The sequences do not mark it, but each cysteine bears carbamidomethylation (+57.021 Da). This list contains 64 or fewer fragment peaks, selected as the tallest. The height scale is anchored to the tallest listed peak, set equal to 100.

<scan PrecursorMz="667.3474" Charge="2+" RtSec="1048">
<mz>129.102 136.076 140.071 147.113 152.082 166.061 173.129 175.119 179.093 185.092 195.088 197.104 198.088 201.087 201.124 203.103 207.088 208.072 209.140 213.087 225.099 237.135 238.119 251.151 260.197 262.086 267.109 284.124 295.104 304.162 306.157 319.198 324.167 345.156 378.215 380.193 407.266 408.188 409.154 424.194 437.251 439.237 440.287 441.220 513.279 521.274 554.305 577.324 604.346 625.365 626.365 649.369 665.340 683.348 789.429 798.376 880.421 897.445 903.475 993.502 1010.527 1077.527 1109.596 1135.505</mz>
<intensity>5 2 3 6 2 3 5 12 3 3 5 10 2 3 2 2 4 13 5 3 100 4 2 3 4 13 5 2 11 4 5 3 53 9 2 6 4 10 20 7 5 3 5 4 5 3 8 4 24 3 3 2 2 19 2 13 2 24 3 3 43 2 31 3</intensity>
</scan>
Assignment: SHVIVDEIHER
P(correct): 0.99
Formula: C57H92N18O19
Monoisotopic mass: 1332.6786 Da
Share of listed intensity explained: 64%
Bonds covered: 9 of 10
Protein match: ATP-dependent RNA helicase A (DHX9, Q08211)
Taxon: Homo sapiens
Precursor neutral mass: 1332.680 Da
Order not fixed by the main ion series: S1-H2
Labelled peaks: 175.119 y1; 197.104 a2; 207.088 b2-H2O; 209.140 int. HV-CO; 225.099 b2; 237.135 int. HV; 251.151 int. IH; 267.109 int. HE; 304.162 y2; 306.157 b3-H2O; 324.167 b3; 380.193 int. EIH; 424.194 y3-NH3; 437.251 b4; 441.220 y3; 554.305 y4; 665.340 y5-H2O; 683.348 y5; 798.376 y6; 880.421 y7-NH3; 897.445 y7; 993.502 y8-NH3; 1010.527 y8; 1109.596 y9

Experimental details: organism=Homo sapiens. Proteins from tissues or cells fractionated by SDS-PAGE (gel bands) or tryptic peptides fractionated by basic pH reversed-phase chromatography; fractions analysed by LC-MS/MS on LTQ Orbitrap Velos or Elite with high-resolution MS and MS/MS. The sample: clinical group: histologically normal; time: adult; material: monocytes; extract: basic reversed-phase peptide fractionation; method: basic reversed-phase fractionation, LTQ Orbitrap Elite; fraction: 26. Fragmentation was done with HCD.